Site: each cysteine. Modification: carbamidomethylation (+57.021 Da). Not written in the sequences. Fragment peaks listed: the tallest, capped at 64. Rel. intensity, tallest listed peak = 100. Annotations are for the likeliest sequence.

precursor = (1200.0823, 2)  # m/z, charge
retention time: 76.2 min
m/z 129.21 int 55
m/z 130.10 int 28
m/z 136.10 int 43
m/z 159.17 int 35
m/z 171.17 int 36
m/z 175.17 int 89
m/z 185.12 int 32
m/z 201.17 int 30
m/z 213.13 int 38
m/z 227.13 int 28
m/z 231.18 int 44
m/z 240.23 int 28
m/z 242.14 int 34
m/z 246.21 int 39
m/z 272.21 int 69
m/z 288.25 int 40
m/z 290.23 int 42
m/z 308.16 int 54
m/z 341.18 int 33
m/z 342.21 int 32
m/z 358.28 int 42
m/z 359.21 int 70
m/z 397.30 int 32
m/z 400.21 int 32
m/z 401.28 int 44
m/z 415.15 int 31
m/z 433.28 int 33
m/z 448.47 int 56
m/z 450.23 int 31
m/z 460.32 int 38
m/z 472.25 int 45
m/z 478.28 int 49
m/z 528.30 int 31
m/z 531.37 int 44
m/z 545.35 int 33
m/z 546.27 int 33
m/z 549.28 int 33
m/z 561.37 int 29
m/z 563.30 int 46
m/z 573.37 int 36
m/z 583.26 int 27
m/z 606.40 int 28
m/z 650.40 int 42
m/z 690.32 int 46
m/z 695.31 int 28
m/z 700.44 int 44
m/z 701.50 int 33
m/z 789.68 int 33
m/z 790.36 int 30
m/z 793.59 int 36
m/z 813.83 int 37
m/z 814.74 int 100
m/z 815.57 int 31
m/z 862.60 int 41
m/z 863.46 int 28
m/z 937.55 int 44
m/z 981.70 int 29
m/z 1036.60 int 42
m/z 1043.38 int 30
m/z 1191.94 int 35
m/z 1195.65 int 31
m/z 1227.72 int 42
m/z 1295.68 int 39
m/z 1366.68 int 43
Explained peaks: y1 (175.17), b3 (308.16), b5 (478.28), y5 (549.28), b6-H2O (573.37), y6 (650.40), y9 (937.55), y10 (1036.60), y13 (1295.68), y14 (1366.68)
Assignment: YGSLGITEPDAGSDVSSLTTTATR
Reliability: 90%
PTMs: none | Molecular formula: C100H163N27O41 | Monoisotopic mass: 2398.1500 Da | Cleavages seen: 9 of 23 | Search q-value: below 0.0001 | Protein's organism: Mycolicibacterium smegmatis

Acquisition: The sample comes from Mycolicibacterium smegmatis. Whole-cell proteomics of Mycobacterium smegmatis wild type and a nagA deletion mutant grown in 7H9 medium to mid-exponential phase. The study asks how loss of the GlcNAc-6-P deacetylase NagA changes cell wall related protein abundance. Conditions of this sample: material: whole cells; medium: Middlebrook 7H9; time: mid-exponential phase (OD600 0.8); genotype: wild type. Digestion protease: trypsin. The mass spectrometer used for acquisition was Orbitrap Fusion. Fragment tolerance: 0.5 m/z.